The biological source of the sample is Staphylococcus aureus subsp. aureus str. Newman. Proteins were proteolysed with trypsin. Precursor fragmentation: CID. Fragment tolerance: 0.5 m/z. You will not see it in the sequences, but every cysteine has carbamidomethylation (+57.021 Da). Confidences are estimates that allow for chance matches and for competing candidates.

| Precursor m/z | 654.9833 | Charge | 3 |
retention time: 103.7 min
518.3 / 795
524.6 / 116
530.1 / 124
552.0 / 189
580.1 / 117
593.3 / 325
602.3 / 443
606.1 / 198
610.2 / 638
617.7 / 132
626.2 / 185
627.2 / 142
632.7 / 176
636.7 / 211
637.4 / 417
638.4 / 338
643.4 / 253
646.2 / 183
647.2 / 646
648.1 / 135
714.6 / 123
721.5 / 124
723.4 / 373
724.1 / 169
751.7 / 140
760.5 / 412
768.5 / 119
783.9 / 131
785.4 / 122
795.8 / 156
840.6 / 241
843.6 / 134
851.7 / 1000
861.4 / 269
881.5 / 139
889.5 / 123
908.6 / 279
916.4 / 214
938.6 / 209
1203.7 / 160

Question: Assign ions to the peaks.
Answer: 518.3 = y4, 647.2 = y5 +E, 760.5 = y6 +I, 861.4 = y7 +T, 524.6 = y8++ +W, 606.1 = y9++ +Y, 783.9 = y12++ +PEE, 851.7 = y13++ +K[Label:13C(6)15N(2)], 916.4 = b7, 552.0 = b8++ +W, 1203.7 = b9 +T, 602.3 = b9++, 723.4 = b11++ +IE, 593.3 = b9-H2O++, 714.6 = b11-H2O++, 648.1 = y5 isotope

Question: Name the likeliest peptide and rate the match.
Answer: NFK[Label:13C(6)15N(2)]PEEYWTIEGEFR[Label:13C(6)15N(4)]
Estimated probability: 99%

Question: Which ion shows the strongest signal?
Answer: The annotation at m/z 851.7 is y13++, which stands for the last 13 residues (KPEEYWTIEGEFR), charge 2+.